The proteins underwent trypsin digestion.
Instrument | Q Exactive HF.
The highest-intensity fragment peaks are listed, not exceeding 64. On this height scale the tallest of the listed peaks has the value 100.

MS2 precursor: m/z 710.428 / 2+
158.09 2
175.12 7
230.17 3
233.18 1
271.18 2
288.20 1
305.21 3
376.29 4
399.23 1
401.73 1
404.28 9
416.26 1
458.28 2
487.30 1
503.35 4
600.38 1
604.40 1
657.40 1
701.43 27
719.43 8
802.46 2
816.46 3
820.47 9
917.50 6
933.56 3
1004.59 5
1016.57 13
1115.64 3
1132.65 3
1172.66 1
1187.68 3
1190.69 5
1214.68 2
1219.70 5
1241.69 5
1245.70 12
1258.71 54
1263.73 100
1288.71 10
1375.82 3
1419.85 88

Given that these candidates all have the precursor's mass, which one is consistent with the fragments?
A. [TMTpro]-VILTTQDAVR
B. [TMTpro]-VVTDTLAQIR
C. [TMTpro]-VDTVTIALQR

The answer is B, [TMTpro]-VVTDTLAQIR. Number of matched b and y ions: 3 for A, 17 for B and 11 for C.

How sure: confident
Fragment annotation:
  175.12 y1
  288.20 y2
  416.26 y3
  487.30 y4
  600.38 y5
  701.43 y6
  816.46 y7
  917.50 y8
  1016.57 y9
  404.28 b1
  503.35 b2
  604.40 b3
  719.43 b4
  820.47 b5
  933.56 b6
  1004.59 b7
  1132.65 b8
  158.09 y1-17
  271.18 y2-17
  399.23 y3-17
  802.46 b5-18
  376.29 a1
  1419.85 p
  305.21 tag ion